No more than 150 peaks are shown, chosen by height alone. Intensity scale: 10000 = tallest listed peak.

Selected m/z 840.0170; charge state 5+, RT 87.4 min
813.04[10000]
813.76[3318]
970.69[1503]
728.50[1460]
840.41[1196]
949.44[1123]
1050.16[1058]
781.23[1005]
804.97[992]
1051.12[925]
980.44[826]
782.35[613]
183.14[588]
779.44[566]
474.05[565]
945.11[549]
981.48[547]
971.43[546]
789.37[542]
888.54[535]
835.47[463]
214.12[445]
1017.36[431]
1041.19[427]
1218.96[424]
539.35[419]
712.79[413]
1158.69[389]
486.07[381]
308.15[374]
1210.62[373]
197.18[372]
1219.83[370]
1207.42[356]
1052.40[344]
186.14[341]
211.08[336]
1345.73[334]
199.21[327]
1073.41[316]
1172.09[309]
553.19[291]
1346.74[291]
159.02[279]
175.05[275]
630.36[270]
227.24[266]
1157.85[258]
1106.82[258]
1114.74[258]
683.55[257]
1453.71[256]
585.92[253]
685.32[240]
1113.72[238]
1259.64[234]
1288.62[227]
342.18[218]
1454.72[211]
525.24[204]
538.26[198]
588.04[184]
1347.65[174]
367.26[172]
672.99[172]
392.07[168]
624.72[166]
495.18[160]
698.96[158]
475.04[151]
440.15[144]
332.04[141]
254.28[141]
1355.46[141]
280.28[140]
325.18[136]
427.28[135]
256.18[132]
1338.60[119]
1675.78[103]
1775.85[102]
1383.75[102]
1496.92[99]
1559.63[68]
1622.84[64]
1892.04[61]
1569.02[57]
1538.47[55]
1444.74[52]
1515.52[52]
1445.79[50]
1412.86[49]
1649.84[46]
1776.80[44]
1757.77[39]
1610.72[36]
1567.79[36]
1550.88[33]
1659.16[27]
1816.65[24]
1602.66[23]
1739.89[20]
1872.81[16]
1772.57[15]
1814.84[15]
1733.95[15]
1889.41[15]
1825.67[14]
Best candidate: VNPSQTHNNLYNWGQESGAPILTDDVSLQVFMDHLKK [90%]
Modifications: none
Matched intensity: 34%
Bonds covered: 10 of 36
Observed mass: 4195.049 Da
Order taken from the database: V1-N2, P3-L10, Y11-G14, Q15-E16, S17-A19, P20-I21, T23-V26, S27-Q29, V30-D33, H34-K37
Assigned peaks: y4 525.24; y8 1017.36; y11 1345.73; y15++ 888.54; y16++ 945.11; y18++ 1050.16; y21++ 1157.85; b2 214.12; b10++ 553.19; b14++ 813.04; b2-NH3 197.18; a2 186.14; imm(W) 159.02; y11 isotope 1346.74

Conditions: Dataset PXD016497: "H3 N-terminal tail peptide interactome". Source organism: Xenopus laevis. Conditions of this sample: material: egg extract; extract: biotinylated H3.3 N-terminal tail peptide pull-down, streptavidin beads. The proteins had been digested by trypsin. Fragmentation: HCD; instrument: Orbitrap Fusion. Fragments were measured at unit resolution, so match them within 0.5 m/z.